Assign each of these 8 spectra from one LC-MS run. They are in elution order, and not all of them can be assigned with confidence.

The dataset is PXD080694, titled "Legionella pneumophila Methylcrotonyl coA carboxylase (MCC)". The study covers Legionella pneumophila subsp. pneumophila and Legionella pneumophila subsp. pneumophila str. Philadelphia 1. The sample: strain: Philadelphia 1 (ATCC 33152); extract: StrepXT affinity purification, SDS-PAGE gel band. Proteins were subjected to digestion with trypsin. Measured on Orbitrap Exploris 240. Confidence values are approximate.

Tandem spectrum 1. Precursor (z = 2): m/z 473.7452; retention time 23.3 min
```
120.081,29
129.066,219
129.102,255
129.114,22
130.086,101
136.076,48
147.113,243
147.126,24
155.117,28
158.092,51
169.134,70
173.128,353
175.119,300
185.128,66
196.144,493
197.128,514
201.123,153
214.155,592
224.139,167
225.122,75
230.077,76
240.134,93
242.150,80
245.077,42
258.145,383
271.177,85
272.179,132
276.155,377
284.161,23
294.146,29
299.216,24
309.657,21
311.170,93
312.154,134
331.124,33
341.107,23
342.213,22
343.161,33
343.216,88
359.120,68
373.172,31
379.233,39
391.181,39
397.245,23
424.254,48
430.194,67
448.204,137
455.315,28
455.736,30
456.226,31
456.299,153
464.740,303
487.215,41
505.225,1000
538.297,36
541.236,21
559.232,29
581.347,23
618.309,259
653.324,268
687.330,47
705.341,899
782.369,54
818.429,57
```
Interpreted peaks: 129.102 [y1-18], 130.086 [y1-17], 147.113 [y1], 173.128 [internal IS-28], 201.123 [internal IS], 214.155 [a2], 224.139 [b2-18], 225.122 [b2-17], 230.077 [internal GGD], 242.150 [b2], 245.077 [internal DE], 258.145 [y2-18], 276.155 [y2], 309.657 [y6(2+)], 311.170 [b3-18], 312.154 [b3-17], 343.161 [internal LGGD], 359.120 [internal GGDE], 373.172 [y3-18], 391.181 [y3], 424.254 [b4-18], 430.194 [y4-18], 448.204 [y4], 464.740 [parent-18(2+)], 487.215 [y5-18], 505.225 [y5], 538.297 [b6-18], 618.309 [y6], 653.324 [b7-18], 687.330 [y7-18], 705.341 [y7], 782.369 [b8-18], 818.429 [y8]
First choice: QISLGGDEK (confidence 0.99)
Error: -0.9 ppm | Intensity explained: 70% | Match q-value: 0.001 | Specificity: one end was not made by the enzyme

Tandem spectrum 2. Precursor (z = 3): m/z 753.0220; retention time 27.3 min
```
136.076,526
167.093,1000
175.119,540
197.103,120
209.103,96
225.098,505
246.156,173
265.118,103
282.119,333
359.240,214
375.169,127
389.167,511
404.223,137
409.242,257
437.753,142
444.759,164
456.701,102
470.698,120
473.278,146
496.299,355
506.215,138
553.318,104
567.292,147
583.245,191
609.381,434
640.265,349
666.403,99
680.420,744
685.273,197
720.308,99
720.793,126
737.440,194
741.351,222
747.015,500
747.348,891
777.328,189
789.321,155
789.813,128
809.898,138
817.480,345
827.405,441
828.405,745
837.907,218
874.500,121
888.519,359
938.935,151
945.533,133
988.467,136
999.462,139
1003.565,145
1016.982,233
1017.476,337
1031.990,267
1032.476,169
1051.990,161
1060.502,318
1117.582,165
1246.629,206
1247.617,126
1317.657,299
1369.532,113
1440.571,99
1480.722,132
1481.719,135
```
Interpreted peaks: 136.076 [Imm-Y], 175.119 [y1], 197.103 [a2], 209.103 [internal AH], 225.098 [b2], 246.156 [y2], 282.119 [b3], 359.240 [y3], 389.167 [b7(2+)], 409.242 [y7(2+)], 444.759 [y8(2+)], 470.698 [b8(2+)], 496.299 [y4], 506.215 [b9(2+)], 583.245 [b6], 609.381 [y5], 680.420 [y6], 685.273 [b12(2+)], 720.793 [b13(2+)], 747.015 [parent-18(3+)], 747.348 [parent-17(3+)], 777.328 [b7], 789.321 [b14(2+)], 817.480 [y7], 837.907 [y14(2+)], 888.519 [y8], 938.935 [y16(2+)], 988.467 [y17(2+)], 1016.982 [y18(2+)], 1017.476 [y18(2+) 13C], 1051.990 [y19-17(2+)], 1060.502 [y19(2+)], 1117.582 [y10], 1246.629 [y11], 1317.657 [y12], 1369.532 [b12], 1440.571 [b13], 1480.722 [y13], 1481.719 [y13 13C]
First choice: HSGVSDH(cam)YAENDAHALHLAR (confidence 0.70)

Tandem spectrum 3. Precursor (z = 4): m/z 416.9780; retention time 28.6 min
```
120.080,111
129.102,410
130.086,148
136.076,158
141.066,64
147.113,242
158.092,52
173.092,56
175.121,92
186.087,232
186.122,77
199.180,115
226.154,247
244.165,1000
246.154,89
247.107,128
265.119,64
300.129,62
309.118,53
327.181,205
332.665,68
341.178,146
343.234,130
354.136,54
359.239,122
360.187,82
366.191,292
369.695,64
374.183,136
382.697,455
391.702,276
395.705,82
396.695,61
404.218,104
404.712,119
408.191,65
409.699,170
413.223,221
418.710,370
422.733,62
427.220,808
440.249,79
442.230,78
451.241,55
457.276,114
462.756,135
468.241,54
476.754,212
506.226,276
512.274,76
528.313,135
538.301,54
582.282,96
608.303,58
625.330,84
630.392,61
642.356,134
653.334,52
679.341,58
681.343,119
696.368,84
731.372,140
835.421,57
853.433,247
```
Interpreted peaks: 129.102 [y1-18], 130.086 [y1-17], 147.113 [y1], 158.092 [internal AN-28], 173.092 [internal TA], 186.087 [internal AN], 226.154 [y2-18], 244.165 [y2], 300.129 [internal NAN], 332.665 [b6-17(2+)], 341.178 [b6(2+)], 343.234 [y3], 382.697 [b7-18(2+)], 391.702 [b7(2+)], 418.710 [b8-17(2+)], 427.220 [b8(2+)], 440.249 [y4-17], 451.241 [b4], 457.276 [y4], 468.241 [b9-17(2+)], 476.754 [b9(2+)], 512.274 [b10(2+)], 528.313 [y5], 582.282 [b5], 625.330 [y6-17], 642.356 [y6], 681.343 [b6], 696.368 [y7-17], 835.421 [b8-18], 853.433 [b8]
First choice: (cam)-HGAKMVTAVANANVPK (confidence 0.30) / HGAK(cam)MVTAVANANVPK (confidence 0.25) / H(cam)GAKMVTAVANANVPK (confidence 0.15)
The peaks do not settle the modification site.

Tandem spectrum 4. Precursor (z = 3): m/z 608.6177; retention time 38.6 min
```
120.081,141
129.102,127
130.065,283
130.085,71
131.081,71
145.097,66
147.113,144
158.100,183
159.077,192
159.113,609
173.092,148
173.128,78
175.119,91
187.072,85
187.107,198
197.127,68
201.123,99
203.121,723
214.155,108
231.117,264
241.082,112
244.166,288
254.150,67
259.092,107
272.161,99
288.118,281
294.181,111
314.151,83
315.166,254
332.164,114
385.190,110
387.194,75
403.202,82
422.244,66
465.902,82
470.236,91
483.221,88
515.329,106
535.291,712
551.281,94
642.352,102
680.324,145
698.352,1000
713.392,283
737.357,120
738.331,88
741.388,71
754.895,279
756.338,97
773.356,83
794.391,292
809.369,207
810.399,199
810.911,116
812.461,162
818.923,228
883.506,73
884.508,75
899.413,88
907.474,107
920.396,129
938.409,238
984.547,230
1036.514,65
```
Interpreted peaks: 120.081 [Imm-F], 129.102 [y1-18], 130.085 [y1-17], 147.113 [y1], 294.181 [y2], 422.244 [y3], 483.221 [b4-17], 551.281 [y4], 680.324 [y5], 773.356 [b6], 809.369 [y6], 920.396 [y7-18], 938.409 [y7]
First choice: QGK(cam)EWSLEEEEQFK (confidence 0.20) / (cam)-QGKEWSLEEEEQFK (confidence 0.10) / QGKE(cam)WSLEEEEQFK (confidence 0.05)
The peaks do not settle the modification site.

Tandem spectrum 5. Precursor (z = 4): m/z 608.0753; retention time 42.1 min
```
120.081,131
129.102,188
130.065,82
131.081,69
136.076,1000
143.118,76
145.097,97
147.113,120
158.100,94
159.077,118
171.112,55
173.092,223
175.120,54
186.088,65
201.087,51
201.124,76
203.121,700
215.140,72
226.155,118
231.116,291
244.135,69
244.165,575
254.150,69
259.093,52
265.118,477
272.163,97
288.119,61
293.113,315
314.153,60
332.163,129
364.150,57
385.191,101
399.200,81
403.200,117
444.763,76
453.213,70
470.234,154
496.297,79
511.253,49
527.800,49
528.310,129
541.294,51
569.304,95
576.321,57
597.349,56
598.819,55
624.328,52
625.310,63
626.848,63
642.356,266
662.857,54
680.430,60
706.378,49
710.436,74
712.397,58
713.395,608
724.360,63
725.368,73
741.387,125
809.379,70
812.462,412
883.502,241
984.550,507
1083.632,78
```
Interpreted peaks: 129.102 [y1-18], 131.081 [internal AS-28], 136.076 [Imm-Y], 143.118 [internal GI-28], 145.097 [internal TA-28], 147.113 [y1], 159.077 [internal AS], 171.112 [internal GI], 173.092 [internal TA], 186.088 [internal AN], 201.087 [internal EA], 201.124 [internal VT], 203.121 [internal MV-28], 226.155 [y2-18], 231.116 [internal MV], 244.165 [y2], 254.150 [internal VTA-18], 265.118 [a2], 272.163 [internal VTA], 288.119 [internal EAS], 293.113 [b2], 314.153 [internal MVT-18], 332.163 [internal MVT], 364.150 [b3], 399.200 [internal NANV], 403.200 [internal MVTA], 470.234 [b9-18(2+)], 528.310 [y5], 642.356 [y6], 712.397 [y22(3+)], 713.395 [y7], 812.462 [y8], 883.502 [y9], 984.550 [y10]
First choice: YEASGIAKHGAKMVTAVANANVPK isolated at M+2 (confidence 0.90)
Intensity explained: 78% | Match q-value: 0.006

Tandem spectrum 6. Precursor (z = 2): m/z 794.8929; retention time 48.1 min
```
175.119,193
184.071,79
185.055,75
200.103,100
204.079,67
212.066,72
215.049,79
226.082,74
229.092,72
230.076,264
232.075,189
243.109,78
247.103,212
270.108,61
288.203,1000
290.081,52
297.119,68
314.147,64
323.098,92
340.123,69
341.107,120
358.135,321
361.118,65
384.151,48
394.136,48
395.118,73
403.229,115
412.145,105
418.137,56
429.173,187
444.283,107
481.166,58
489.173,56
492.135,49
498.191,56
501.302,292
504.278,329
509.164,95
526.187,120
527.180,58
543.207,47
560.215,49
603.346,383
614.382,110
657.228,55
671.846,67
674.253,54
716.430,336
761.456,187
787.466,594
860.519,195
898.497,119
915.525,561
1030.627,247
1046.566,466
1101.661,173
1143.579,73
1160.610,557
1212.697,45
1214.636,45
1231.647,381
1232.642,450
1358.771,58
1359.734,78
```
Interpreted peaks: 175.119 [y1], 200.103 [internal QA], 212.066 [b2-18], 230.076 [b2], 288.203 [y2], 314.147 [internal QAN], 340.123 [b3-18], 341.107 [b3-17], 358.135 [b3], 403.229 [y3], 412.145 [b4-17], 429.173 [b4], 504.278 [y4], 526.187 [b5-17], 603.346 [y5], 657.228 [b6-17], 671.846 [y12-17(2+)], 674.253 [b6], 716.430 [y6], 787.466 [y7], 898.497 [y8-17], 915.525 [y8], 1046.566 [y9], 1143.579 [y10-17], 1160.610 [y10], 1231.647 [y11], 1232.642 [y11 13C]
First choice: NN(deam)QANMQALVTDLR (confidence 0.70) / N(deam)NQANMQALVTDLR (confidence 0.25)
The peaks do not settle the modification site.

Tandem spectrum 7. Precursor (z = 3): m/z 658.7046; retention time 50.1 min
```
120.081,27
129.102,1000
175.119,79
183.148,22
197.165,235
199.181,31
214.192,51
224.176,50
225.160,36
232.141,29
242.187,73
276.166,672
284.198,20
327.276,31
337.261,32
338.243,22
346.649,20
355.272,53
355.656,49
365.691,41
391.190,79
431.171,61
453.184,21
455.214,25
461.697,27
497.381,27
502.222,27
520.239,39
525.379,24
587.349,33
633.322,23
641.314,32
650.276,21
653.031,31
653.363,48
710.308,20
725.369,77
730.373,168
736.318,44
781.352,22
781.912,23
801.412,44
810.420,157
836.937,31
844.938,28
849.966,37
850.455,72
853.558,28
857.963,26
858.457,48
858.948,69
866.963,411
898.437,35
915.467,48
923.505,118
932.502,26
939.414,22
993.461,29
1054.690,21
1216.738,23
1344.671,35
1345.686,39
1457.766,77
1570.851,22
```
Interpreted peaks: -
First choice: no peptide assigned

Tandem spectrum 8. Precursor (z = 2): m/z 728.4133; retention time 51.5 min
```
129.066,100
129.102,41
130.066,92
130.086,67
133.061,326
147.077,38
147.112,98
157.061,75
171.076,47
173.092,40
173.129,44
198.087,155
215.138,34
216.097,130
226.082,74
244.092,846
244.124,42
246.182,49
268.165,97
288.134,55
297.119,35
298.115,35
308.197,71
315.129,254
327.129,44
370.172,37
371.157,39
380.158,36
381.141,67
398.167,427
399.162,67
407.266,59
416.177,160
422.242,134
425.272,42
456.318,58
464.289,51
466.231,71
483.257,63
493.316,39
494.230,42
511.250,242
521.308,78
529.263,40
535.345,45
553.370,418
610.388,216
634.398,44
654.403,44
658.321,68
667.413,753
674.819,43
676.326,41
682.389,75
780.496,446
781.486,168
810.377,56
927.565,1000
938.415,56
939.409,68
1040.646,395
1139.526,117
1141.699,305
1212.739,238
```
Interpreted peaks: 129.102 [y1-18], 130.086 [y1-17], 147.112 [y1], 173.092 [internal AT], 215.138 [internal TI], 216.097 [a2], 226.082 [b2-18], 244.092 [b2], 246.182 [y2], 297.119 [b3-18], 308.197 [internal PPL], 315.129 [b3], 398.167 [b4-18], 407.266 [internal PPLV], 416.177 [b4], 456.318 [y4], 464.289 [y9(2+)], 511.250 [b5-18], 529.263 [b5], 553.370 [y5], 610.388 [y6], 658.321 [b6-18], 667.413 [y7], 676.326 [b6], 780.496 [y8], 927.565 [y9], 1040.646 [y10], 1141.699 [y11], 1212.739 [y12]
First choice: N(deam)QATIFLGGPPLVK (confidence 0.95) / NQ(deam)ATIFLGGPPLVK (confidence 0.05)
The peaks do not settle the modification site.
Error: -0.9 ppm | Intensity explained: 72% | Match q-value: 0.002